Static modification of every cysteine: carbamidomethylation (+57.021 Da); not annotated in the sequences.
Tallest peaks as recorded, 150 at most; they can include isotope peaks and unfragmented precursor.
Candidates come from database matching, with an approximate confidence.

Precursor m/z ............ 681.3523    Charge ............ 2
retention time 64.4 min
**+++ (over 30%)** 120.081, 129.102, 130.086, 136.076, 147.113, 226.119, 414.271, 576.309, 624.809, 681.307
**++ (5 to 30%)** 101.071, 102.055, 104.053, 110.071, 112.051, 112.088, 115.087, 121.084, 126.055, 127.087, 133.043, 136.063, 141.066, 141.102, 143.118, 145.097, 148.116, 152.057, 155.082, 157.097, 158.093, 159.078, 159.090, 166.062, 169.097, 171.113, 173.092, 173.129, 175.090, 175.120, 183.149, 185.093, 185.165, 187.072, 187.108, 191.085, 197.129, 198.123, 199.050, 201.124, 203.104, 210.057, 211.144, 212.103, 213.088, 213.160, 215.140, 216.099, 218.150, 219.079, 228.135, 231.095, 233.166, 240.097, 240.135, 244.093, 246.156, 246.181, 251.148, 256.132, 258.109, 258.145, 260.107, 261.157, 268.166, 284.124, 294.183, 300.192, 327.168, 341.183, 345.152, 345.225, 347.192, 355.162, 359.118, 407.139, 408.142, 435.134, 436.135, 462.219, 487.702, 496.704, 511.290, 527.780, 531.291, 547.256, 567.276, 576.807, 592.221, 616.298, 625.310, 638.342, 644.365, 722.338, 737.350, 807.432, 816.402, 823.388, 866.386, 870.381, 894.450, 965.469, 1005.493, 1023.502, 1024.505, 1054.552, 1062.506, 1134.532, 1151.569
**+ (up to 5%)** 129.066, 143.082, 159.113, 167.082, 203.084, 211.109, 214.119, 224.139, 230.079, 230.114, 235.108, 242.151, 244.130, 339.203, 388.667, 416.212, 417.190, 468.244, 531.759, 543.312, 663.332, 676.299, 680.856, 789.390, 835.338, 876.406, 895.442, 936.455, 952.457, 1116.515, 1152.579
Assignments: 147.113 y1 +K; 246.181 y2 +V; 414.271 y4 +PA; 543.312 y5 +E; 644.365 y6 +T; 807.432 y7 +Y; 894.450 y8 +S; 1023.502 y9 +E; 1151.569 y10 +Q; 624.809 y11++ +P; 211.144 b2 +LP; 339.203 b3 +Q; 468.244 b4 +E; 1116.515 b10; 129.102 y1-H2O; 130.086 y1-NH3; 300.192 y3-NH3; 1005.493 y9-H2O; 1134.532 y10-NH3; 567.276 y10-H2O++; 616.298 y11-NH3++; 183.149 a2; 268.166 internal-PAV; 355.162 internal-PQE; 101.071 imm. Q; 102.055 imm. E; 136.076 imm. Y; 148.116 y1 iso1; 625.310 y11++ iso1; 1024.505 y9 iso1; 1152.579 y10 iso1
Hits:
1. LPQESYTEPAVK 0.99
Mass error: +1.9 ppm; Share of listed intensity explained: 34%; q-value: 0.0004; Protein: Myosin motor domain-containing protein (hum-4, Q20456); Residues the ladder does not order: P9-A10

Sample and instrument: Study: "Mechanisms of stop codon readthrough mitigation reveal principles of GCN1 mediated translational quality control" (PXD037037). The study covers Caenorhabditis elegans and Homo sapiens. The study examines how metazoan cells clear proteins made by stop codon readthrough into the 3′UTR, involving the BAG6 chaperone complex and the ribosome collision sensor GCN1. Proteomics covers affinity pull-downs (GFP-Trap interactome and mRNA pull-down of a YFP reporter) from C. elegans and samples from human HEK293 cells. Cleavage enzyme: trypsin. The instrument in this experiment was Q Exactive HF; ions were fragmented by HCD.